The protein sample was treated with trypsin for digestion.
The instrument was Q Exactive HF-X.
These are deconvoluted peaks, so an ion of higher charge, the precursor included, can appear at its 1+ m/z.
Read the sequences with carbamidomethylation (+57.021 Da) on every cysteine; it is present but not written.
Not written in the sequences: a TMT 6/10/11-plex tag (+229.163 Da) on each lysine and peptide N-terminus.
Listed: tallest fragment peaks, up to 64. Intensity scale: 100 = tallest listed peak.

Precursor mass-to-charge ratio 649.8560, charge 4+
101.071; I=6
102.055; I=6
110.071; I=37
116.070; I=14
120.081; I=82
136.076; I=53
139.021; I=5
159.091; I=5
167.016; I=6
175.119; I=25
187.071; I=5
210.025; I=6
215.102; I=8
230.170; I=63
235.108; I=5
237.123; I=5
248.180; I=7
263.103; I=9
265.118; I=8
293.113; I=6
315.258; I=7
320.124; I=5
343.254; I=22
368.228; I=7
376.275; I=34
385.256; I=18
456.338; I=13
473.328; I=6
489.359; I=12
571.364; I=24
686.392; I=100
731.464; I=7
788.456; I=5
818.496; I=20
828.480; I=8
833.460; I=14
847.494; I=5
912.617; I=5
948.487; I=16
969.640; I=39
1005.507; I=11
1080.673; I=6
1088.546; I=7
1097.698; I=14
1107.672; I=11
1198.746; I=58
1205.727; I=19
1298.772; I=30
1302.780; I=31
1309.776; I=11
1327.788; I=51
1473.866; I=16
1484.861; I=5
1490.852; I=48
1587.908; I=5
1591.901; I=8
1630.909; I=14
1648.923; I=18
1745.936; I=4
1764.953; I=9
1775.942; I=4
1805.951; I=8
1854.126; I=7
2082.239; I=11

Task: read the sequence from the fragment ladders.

The precursor at m/z 649.8560 with charge 4+ has a neutral mass of 2595.395 Da.

Here is the y series, read from the C-terminus and starting from water plus a proton (19.018):
y1 175.119: +156.101 = R
y3 385.256: +210.137 = a mass that would fit L/I + P
y 912.617: +527.361 = a gap, left open
y 969.640: +57.023 = G
y 1097.698: +128.058 = Q
y 1198.746: +101.048 = T
y 1327.788: +129.042 = E
y 1490.852: +163.064 = Y
y 1591.901: +101.049 = T
y 1648.923: +57.022 = G
From the last y ion to the intact peptide (MH+): 947.48 = a gap, left open

b series (read from the N-terminus; start 1.007, a proton):
b1 343.254: +342.247 = L/I with the terminal +229.16
b2 456.338: +113.084 = L/I
b3 571.364: +115.026 = D
b4 686.392: +115.028 = D
b5 833.460: +147.068 = F
b6 948.487: +115.027 = D
b7 1005.507: +57.020 = G

Partial sequence: LLDDFDGTYETQG[527.361 Da][210.137 Da]R. Leu and Ile weigh the same, so both are written L.

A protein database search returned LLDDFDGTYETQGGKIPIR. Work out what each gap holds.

527.361 = GK(tmt)I (calculated 527.363)
210.137 = PI (calculated 210.137)
Whole peptide: calculated 2595.395 Da, measured 2595.395.

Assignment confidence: secure, 99%
Fragment assignments:
101.071	imm. Q
102.055	imm. E
120.081	imm. F
136.076	imm. Y
175.119	y1
230.170	cleaved tag
235.108	internal DF-CO
237.123	internal TY-CO
263.103	internal DF
265.118	internal TY
293.113	internal YE
315.258	a1
320.124	internal FDG
343.254	b1
368.228	y3-NH3
385.256	y3
456.338	b2
571.364	b3
686.392	b4
833.460	b5
912.617	y6
948.487	b6
969.640	y7
1005.507	b7
1080.673	y8-NH3
1088.546	b8-H2O
1097.698	y8
1198.746	y9
1309.776	y10-H2O
1327.788	y10
1490.852	y11
1591.901	y12
1630.909	y13-H2O
1648.923	y13
1745.936	y14-H2O